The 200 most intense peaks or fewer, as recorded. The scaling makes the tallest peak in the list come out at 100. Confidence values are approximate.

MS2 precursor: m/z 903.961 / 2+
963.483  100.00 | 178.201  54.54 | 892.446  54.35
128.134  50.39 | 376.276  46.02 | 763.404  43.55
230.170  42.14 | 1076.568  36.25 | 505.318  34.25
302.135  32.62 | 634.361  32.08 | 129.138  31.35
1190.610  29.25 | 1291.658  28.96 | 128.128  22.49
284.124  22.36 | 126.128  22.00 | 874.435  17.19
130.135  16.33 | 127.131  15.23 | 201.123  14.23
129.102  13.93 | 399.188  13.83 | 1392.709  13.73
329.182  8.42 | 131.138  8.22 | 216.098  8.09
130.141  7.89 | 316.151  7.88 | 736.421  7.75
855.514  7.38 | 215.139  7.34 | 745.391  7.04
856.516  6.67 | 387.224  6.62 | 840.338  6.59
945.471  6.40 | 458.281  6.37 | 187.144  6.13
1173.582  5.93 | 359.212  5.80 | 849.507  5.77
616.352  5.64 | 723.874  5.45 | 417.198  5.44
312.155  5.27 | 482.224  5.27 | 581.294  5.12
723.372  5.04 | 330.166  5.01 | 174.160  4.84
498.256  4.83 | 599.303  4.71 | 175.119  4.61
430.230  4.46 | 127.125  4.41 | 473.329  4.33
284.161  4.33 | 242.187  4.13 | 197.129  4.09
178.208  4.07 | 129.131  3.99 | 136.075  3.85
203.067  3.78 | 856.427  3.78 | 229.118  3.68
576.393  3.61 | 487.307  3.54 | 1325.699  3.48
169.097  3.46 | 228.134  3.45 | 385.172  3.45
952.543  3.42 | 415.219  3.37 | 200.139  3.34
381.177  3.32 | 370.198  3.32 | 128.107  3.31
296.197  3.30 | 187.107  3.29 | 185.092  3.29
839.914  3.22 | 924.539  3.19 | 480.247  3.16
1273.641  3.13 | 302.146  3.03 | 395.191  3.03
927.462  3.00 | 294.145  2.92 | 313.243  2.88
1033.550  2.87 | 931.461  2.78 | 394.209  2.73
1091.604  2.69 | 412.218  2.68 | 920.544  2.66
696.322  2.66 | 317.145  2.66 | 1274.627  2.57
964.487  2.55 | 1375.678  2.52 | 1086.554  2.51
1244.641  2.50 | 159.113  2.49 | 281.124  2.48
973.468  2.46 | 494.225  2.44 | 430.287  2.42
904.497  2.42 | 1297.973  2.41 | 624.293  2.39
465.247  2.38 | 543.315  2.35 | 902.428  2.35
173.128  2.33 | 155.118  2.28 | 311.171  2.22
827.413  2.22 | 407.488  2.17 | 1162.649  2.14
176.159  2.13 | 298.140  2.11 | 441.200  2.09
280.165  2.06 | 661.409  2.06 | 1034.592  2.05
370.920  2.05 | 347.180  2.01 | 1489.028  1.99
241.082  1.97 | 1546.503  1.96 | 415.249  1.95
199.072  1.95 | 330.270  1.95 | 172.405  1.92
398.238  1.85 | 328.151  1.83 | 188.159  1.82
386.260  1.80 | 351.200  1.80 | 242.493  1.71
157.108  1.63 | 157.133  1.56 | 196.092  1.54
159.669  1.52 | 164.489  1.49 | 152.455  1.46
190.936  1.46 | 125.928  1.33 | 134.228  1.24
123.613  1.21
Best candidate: VSDLTTNLAEEEEK(+229.16)
Chance of being right: 0.99
Competing matches: -
Formula: C73[13C]4H128N17[15N]O31
Monoisotopic mass: 1805.9097 Da
Explained intensity: 71%
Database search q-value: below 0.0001
Protein: Myosin-11 (Myh11, O08638)
Residues: 1008-1021
Protein's organism: Mus musculus
Stretches of unproven order: V1-S2
Annotation:
126.128,reporter
127.125,reporter
127.131,reporter
128.128,reporter
128.134,reporter
129.131,reporter
129.138,reporter
130.135,reporter
130.141,reporter
131.138,reporter
159.113,a2
169.097,b2-H2O
187.107,b2
187.144,internal LT-CO
197.129,internal LT-H2O
200.139,internal NL-CO
201.123,internal DL-CO
203.067,internal SD
215.139,internal LT
216.098,internal TN
228.134,internal NL
229.118,internal DL
230.170,intact tag
284.124,b3-H2O
298.140,internal SDL-H2O
302.135,b3
311.171,internal TNL-H2O
312.155,internal DLT-H2O
316.151,internal SDL
317.145,internal TTN
329.182,internal TNL
330.166,internal DLT
376.276,y1
387.224,a4
415.219,b4
417.198,internal SDLT
430.230,internal LTTN
487.307,y2-H2O
498.256,b5-H2O
505.318,y2
599.303,b6-H2O
616.352,y3-H2O
634.361,y3
745.391,y4-H2O
763.404,y4
827.413,b8-NH3
874.435,y5-H2O
892.446,y5
945.471,y6-H2O
963.483,y6
964.487,y6 13C
1076.568,y7
1190.610,y8
1273.641,y9-H2O
1274.627,y9-NH3
1291.658,y9
1375.678,y10-NH3
1392.709,y10

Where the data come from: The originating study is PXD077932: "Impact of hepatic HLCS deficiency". Material from Mus musculus was analysed. Sample details: run type: fraction series; material: liver; genotype: Hlcs floxed; time: 24 h fasted; tmt mix: eGFP-injected control and iCre-injected Hlcs liver knockout; fraction: 13. The protease here was trypsin. The measurements used Orbitrap Fusion Lumos as the mass spectrometer and HCD for fragmentation.